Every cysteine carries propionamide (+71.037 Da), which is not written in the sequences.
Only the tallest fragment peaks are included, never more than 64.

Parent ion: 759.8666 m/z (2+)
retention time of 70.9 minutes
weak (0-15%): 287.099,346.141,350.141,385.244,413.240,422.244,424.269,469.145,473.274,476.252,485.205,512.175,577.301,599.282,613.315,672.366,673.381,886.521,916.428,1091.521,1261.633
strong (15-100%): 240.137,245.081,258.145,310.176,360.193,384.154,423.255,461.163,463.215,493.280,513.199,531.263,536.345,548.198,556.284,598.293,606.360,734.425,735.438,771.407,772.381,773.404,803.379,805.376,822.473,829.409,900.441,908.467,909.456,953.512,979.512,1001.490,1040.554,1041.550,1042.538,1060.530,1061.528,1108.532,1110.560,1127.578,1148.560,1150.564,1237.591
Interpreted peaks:
310.176  y2 +YK
423.255  y3 +L
536.345  y4 +L
735.438  y6 +AQ
822.473  y7 +S
953.512  y8 +M
1040.554  y9 +S
1127.578  y10 +S
245.081  b2 +ED
1110.560  y10-NH3
461.163  b4-H2O
548.198  b5-H2O
1041.550  y9+i
Sequence: EDFSSMSAQLLYK
ID confidence: firm
Other possibilities: -
Mods: none
Theoretical neutral mass: 1517.7072 Da
Backbone bonds with an ion: 9 of 12
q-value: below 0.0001
Protein match: Rabankyrin-5 (ANKFY1, Q9P2R3)
Protein positions: 200-212
Observed mass: 1517.719 Da
Apparently also in the isolation window: GSLLFTAGPLEEER, 2+, precursor 759.90. Ions: b3 258.145, y6 772.381, y7 829.409, y8 900.441, y9 1001.490, y10 1148.560

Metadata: Organism(s): Homo sapiens. Sample conditions: material: cerebral cortex; clinical group: chronic traumatic encephalopathy; extract: sarkosyl-insoluble fraction. The protein sample was treated with trypsin for digestion. The experiment used timsTOF Pro as its mass spectrometer.